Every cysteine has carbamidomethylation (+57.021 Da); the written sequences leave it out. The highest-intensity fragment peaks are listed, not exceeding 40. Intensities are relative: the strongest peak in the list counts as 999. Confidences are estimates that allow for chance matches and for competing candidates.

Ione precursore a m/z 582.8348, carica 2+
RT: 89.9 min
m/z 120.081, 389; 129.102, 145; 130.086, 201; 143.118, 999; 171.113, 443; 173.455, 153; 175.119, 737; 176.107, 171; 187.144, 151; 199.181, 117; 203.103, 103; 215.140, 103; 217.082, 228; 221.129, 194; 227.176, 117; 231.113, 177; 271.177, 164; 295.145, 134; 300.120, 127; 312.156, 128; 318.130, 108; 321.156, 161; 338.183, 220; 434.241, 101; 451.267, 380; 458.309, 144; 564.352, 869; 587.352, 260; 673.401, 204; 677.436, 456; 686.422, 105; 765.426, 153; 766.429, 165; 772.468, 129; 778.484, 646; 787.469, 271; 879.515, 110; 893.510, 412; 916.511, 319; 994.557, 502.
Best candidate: GLTDTIILYR - 0.99
Modifications: none
Intensity explained: 64%
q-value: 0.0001
Protein: MORN repeat protein (HMPREF0397_2086, D5RFV1)
Protein's organism: Fusobacterium nucleatum
What each peak is: a(2) at 143.118, b(2) at 171.113, y(1) at 175.119, internal LT-CO at 187.144, internal II-CO at 199.181, internal LT at 215.140, internal TD at 217.082, internal II at 227.176, internal TDT-H2O at 300.120, internal TDT at 318.130, y(2)-NH3 at 321.156, y(2) at 338.183, y(3)-NH3 at 434.241, y(3) at 451.267, y(4) at 564.352, y(5) at 677.436, y(6) at 778.484, y(7) at 893.510, y(8) at 994.557

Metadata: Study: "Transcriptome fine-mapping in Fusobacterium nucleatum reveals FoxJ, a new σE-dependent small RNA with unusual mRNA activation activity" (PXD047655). Taxon: Fusobacterium nucleatum subsp. nucleatum ATCC 23726. Conditions of this sample: strain: ATCC 23726; material: cells; genome: NZ_CP028109.1. The protease used was trypsin. Fragmentation by HCD; spectra measured on Orbitrap Fusion.